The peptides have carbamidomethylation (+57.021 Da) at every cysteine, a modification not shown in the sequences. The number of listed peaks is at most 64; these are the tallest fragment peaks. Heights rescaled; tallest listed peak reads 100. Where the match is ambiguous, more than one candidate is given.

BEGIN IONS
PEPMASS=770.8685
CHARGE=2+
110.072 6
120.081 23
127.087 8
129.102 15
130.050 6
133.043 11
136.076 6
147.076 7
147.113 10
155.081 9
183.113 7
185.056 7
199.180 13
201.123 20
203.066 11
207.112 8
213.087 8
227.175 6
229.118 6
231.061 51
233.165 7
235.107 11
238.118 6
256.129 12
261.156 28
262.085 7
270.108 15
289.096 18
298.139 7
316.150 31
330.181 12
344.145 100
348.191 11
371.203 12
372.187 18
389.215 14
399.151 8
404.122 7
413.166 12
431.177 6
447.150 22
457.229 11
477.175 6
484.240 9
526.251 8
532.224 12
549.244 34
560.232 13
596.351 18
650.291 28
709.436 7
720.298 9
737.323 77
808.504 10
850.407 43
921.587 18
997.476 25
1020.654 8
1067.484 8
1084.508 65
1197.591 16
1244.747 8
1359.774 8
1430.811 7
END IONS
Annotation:
- 147.113: y1+
- 261.156: y2+
- 389.215: y3+
- 549.244: y4+
- 650.291: y5+
- 737.323: y6+
- 850.407: y7+
- 997.476: y8+
- 1084.508: y9+
- 1197.591: y10+
- 231.061: b2+
- 344.145: b3+
- 457.229: b4+
- 129.102: y1-H2O+
- 371.203: y3-H2O+
- 372.187: y3-NH3+
- 720.298: y6-NH3+
- 1067.484: y9-NH3+
- 526.251: b5-H2O+
- 203.066: a2+
- 316.150: a3+
- 183.113: internal IS-H2O
- 199.180: internal II-CO
- 201.123: internal IS
- 207.112: internal SF-CO
- 227.175: internal II
- 229.118: internal DI
- 235.107: internal SF
- 262.085: internal TC
- 289.096: internal CQ
- 330.181: internal ISF-H2O
- 348.191: internal ISF
- 477.175: internal STCQ
- 120.081: immonium F
- 133.043: immonium C(cam)
Putative peptide: DDIISFISTCQNK (confidence 99%)
Chemical formula: C65H105N17O24S
Monoisotopic mass: 1539.7239 Da
Precursor mass error: -0.9 ppm
Matched intensity: 74%
Observed mass: 1539.722 Da
Order taken from the database: none

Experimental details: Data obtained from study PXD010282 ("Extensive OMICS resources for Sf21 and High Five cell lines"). The study's record names Spodoptera frugiperda and Trichoplusia ni. The sample: strain: Sf21; material: cells; extract: tryptic peptides, high pH reversed-phase prefractionated; method: MaxQuant Andromeda peak list, HCD FTMS. Enzyme: trypsin. The software merged each recognised isotope cluster into one peak at charge 1.